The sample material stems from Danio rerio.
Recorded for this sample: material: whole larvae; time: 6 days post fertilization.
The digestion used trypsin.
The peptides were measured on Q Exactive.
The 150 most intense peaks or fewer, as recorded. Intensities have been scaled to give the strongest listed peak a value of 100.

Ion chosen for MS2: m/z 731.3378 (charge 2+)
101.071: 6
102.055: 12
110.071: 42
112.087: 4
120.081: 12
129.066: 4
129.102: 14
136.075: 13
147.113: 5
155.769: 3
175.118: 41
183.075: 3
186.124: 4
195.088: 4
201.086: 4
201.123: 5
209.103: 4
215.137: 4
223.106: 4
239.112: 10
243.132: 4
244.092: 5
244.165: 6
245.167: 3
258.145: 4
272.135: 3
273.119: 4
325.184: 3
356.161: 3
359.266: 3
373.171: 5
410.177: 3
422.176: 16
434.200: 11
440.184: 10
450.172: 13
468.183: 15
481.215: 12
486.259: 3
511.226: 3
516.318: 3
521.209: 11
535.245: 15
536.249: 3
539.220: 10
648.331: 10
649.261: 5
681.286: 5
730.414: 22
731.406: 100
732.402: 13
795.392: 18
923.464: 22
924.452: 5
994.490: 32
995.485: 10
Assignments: 101.071 is immonium Q, 102.055 is a1, 110.071 is immonium H, 112.087 is immonium R-NH3, 120.081 is immonium F, 175.118 is y1, 195.088 is internal GH, 209.103 is internal HA, 215.137 is internal IT, 272.135 is y2-H2O, 273.119 is y2-NH3, 434.200 is y4, 450.172 is b5-H2O, 468.183 is b5, 511.226 is a6, 521.209 is b6-H2O, 535.245 is y5, 536.249 is y5 isotope, 539.220 is b6, 648.331 is y6, 649.261 is b7-H2O, 795.392 is y7, 923.464 is y8, 994.490 is y9, 995.485 is y9 isotope
Rank 1: EGSGHAQFITGSDR (confidence 99%)
Elemental formula: C60H92N20O23 | Monoisotopic mass: 1460.6644 Da | Backbone bonds with an ion: 7 of 13 | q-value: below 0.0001 | Organism: Danio rerio | Measured neutral mass: 1460.661 Da | Order not fixed by the main ion series: E1-H5, G11-D13